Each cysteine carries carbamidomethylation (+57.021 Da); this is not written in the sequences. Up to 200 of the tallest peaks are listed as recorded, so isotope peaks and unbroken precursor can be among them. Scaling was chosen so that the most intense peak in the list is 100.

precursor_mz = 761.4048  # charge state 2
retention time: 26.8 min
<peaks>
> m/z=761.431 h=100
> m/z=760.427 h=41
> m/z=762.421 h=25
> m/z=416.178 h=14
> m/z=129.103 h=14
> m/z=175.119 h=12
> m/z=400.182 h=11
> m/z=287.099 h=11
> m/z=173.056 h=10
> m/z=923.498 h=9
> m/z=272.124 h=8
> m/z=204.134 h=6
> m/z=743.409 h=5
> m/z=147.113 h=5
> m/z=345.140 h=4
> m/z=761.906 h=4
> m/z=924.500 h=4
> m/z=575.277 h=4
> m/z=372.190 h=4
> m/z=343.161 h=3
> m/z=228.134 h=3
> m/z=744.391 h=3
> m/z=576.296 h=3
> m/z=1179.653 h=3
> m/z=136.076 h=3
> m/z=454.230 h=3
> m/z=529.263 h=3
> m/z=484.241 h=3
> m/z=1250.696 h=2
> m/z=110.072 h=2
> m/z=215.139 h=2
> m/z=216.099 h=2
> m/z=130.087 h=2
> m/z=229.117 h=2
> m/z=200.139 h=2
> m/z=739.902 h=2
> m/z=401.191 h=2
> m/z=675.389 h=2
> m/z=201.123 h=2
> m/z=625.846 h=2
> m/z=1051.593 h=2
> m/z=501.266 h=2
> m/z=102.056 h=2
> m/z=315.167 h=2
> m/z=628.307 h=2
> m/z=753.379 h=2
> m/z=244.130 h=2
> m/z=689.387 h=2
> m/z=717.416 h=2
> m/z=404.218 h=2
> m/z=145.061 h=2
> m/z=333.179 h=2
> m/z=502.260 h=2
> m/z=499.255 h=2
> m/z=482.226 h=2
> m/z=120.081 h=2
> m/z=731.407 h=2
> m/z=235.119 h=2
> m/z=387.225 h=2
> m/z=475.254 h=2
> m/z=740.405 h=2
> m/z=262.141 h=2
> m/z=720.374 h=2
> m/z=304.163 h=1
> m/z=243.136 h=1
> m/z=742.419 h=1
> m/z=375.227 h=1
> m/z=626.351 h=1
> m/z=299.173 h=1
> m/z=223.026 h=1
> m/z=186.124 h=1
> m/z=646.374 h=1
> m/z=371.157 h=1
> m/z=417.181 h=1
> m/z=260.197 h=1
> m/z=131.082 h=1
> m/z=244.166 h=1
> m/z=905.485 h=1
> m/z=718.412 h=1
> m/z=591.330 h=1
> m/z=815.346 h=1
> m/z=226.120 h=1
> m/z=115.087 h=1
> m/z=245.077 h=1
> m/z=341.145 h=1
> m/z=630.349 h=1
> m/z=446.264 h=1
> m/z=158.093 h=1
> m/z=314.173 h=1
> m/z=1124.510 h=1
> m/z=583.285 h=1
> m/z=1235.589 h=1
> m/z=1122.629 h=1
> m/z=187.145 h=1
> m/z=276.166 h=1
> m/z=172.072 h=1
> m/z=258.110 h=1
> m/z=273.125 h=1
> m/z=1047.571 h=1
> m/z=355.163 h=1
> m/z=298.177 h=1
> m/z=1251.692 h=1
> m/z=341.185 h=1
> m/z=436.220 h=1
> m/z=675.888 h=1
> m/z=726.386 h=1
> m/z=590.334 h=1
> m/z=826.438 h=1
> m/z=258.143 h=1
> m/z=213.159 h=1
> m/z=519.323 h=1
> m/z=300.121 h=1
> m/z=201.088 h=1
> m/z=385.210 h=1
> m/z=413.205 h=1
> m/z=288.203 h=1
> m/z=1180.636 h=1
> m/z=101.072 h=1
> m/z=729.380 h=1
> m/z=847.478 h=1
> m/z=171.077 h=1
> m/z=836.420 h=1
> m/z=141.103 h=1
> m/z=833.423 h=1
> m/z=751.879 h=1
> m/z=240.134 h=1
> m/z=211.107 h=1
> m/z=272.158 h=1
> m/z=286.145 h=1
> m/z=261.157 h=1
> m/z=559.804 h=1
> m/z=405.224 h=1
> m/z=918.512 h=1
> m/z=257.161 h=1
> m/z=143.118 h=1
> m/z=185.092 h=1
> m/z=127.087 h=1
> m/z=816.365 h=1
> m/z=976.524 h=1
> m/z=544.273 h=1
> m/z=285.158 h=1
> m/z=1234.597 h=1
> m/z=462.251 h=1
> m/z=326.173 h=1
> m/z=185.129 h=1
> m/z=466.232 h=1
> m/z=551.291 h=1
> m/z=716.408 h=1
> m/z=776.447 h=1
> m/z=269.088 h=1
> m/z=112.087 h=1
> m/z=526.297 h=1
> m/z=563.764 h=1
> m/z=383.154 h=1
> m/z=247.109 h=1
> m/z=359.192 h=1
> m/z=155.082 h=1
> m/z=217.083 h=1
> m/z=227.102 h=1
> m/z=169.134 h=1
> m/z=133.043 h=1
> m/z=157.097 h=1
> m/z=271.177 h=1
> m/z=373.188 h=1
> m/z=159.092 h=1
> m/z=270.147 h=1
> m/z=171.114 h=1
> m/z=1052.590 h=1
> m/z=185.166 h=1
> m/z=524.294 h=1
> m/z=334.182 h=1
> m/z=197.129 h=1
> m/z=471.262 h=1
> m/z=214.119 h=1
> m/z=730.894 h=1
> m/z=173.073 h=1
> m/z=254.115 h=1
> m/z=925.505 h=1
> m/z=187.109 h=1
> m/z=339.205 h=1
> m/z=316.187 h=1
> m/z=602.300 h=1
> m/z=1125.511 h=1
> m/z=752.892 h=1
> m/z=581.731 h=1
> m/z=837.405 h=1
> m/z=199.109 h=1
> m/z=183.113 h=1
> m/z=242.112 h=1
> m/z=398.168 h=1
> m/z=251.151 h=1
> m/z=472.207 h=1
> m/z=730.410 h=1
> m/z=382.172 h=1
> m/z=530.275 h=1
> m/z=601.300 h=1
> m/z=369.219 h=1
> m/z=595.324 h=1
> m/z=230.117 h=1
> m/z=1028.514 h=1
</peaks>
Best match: (+43.01)-EVAGAKPHITAAEGK - very strong
Chemical formula: C65H108N20O22 | Calculated mass: 1520.7947 Da | Precursor error: +0.2 ppm | Explained intensity: 28% | Cleavages seen: 14 of 14 | Taxon: Homo sapiens | Stretches of unproven order: none
Fragment assignments:
immonium E: 102.056
immonium H: 110.072
y1-H2O: 129.103
y1-NH3: 130.087
a1: 145.061
y1: 147.113
b1: 173.056
y2-H2O: 186.124
y2-NH3: 187.109
y2: 204.134
internal-VAG: 228.134
a2: 244.130
b2-H2O: 254.115
internal-GAK: 257.161
internal-AEG: 258.110
b2: 272.124
b2 iso1: 273.125
internal-VAGA: 299.173
a3: 315.167
y3: 333.179
y3 iso1: 334.182
b3: 343.161
a4: 372.190
b4-H2O: 382.172
b4: 400.182
y4: 404.218
y4 iso1: 405.224
y9++: 462.251
y5: 475.254
b10++: 524.294
y10++: 526.297
b11-NH3++: 551.291
b11++: 559.804
y6: 576.296
y12++: 590.334
internal-PHITAA: 591.330
b12++: 595.324
y13++: 625.846
y13++ iso1: 626.351
y14++: 675.389
y14++ iso1: 675.888
y7: 689.387
prec-NH3++: 752.892
y8: 826.438
b8: 833.423
y9-H2O: 905.485
y9: 923.498
y9 iso1: 924.500
y9 iso2: 925.505
b10: 1047.571
y10: 1051.593
y10 iso1: 1052.590
y11: 1122.629
y12: 1179.653
y13: 1250.696
y13 iso1: 1251.692

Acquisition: Taxon: Homo sapiens. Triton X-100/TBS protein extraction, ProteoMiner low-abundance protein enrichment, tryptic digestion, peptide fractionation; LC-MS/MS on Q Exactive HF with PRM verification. Recorded for this sample: material: liver tissue; method: LC-MS/MS, Q Exactive HF. The digesting enzyme was trypsin. Ion dissociation was performed by HCD.